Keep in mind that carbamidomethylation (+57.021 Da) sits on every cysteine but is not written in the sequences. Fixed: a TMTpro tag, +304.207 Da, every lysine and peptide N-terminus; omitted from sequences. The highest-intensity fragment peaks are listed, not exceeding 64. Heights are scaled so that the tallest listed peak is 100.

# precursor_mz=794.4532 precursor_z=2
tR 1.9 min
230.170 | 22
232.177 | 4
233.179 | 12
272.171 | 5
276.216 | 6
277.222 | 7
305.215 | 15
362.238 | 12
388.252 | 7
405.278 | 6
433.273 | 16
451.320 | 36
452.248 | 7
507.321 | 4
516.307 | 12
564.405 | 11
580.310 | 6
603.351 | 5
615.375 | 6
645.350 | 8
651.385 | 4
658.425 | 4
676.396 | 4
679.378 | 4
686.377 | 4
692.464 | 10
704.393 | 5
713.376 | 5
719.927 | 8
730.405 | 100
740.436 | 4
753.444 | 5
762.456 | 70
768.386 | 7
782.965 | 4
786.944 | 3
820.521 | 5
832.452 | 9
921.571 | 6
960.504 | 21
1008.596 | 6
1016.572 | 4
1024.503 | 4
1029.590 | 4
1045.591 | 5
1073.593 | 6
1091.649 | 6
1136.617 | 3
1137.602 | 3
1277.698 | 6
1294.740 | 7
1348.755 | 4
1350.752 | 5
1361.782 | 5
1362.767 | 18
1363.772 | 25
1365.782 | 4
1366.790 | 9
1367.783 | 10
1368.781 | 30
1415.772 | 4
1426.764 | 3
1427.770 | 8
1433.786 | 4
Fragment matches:
451.320 → y1 +K
564.405 → y2 +I
692.464 → y3 +Q
820.521 → y4 +Q
921.571 → y5 +T
1008.596 → y6 +S
362.238 → b1 +G
433.273 → b2 +A
580.310 → b3 +M[Oxidation]
768.386 → b5 +ST
1024.503 → b7 +QQ
1137.602 → b8 +I
516.307 → b3-CH4SO
704.393 → b5-CH4SO
832.452 → b6-CH4SO
960.504 → b7-CH4SO
1073.593 → b8-CH4SO
405.278 → a2
762.456 → precursor-CH4SO(2+)
305.215 → cleaved tag
Leading candidate: GAM[Oxidation]STQQIK
P(correct): 0.99
Lower-ranked matches: none found
Mods: oxidation on M3
Monoisotopic mass: 1586.8947 Da
Mass error: -1.8 ppm
Matched intensity: 39%
Bonds covered: 8 of 8
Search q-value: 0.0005
Organism: Homo sapiens
Order taken from the database: none

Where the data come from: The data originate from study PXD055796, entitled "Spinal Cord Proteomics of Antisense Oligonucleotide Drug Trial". The specimen is from Homo sapiens. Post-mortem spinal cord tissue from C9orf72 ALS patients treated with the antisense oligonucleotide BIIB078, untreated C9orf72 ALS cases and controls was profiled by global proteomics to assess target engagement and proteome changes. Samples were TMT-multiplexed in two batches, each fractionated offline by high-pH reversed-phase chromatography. Experimental condition: run type: fraction series; material: spinal cord tissue; extract: high-pH reversed-phase peptide fraction; fraction: 87. Digestion protease: trypsin. Recorded with HCD fragmentation (instrument: Orbitrap Astral).